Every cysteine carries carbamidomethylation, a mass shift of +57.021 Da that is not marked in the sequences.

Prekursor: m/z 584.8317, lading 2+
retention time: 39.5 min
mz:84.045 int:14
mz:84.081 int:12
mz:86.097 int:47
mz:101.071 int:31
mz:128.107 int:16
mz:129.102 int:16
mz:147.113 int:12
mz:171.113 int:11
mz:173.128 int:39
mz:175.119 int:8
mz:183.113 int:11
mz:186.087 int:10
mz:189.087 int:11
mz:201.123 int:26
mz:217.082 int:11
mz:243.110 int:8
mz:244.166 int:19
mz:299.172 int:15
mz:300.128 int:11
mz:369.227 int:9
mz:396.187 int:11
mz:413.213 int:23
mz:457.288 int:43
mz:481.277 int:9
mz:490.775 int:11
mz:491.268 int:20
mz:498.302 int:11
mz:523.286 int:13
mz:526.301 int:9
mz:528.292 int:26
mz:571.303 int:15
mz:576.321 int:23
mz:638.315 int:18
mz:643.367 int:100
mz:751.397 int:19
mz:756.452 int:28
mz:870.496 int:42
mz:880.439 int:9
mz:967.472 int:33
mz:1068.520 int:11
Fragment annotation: 147.11 y1 +K; 244.17 y2 +P; 457.29 y4 +GR; 643.37 y5 +W; 756.45 y6 +I; 870.50 y7 +N; 528.29 y9 2+ +GQ; 171.11 b2 +LG; 299.17 b3 +Q; 413.21 b4 +N; 526.30 b5 +I; 129.10 y1-H2O; 491.27 y8-NH3 2+; 396.19 b4-NH3; 498.30 a5; 576.32 p-NH3 2+; 186.09 internal GQ; 243.11 internal QN; 300.13 internal GQN; 84.05 Q-NH3 immonium; 84.08 K-NH3 immonium; 86.10 L/I immonium; 101.07 Q immonium
Proposed peptide: LGQNIWGRPK [very high]
Share of listed intensity explained: 67%

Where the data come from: The sample originates from Methylocystis hydrogenophila. Sample details: strain: SC2; material: cells. enzyme=trypsin. For these measurements the instrument was Q Exactive.